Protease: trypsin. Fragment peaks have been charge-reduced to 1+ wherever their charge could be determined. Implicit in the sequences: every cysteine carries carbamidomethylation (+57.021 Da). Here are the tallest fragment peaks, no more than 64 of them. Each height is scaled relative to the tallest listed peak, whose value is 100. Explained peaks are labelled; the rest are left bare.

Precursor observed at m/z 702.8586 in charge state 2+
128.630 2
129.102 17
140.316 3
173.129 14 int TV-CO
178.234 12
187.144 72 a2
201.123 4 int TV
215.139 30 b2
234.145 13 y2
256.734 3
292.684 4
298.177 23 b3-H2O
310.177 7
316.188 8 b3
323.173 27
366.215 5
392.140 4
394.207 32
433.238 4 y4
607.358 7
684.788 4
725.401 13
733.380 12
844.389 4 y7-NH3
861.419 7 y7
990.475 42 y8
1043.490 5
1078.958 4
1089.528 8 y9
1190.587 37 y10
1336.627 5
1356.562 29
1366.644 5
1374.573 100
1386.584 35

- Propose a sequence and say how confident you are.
  TLTVEQWNAQKS, 0.99

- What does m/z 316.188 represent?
  The ion at m/z 316.188 is b3, corresponding to the first 3 residues (TLT), charge 1+.

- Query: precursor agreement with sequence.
  Expected m/z 702.8595; deviation -1.3 ppm.

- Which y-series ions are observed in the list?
  y2, y4, y7, y8, y9 and y10.

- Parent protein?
  SFRICE_005546 (SFRICE_005546, A0A2H1VIB3, Spodoptera frugiperda), residues 165 to 176 (not unique: other genes encoding it, 1).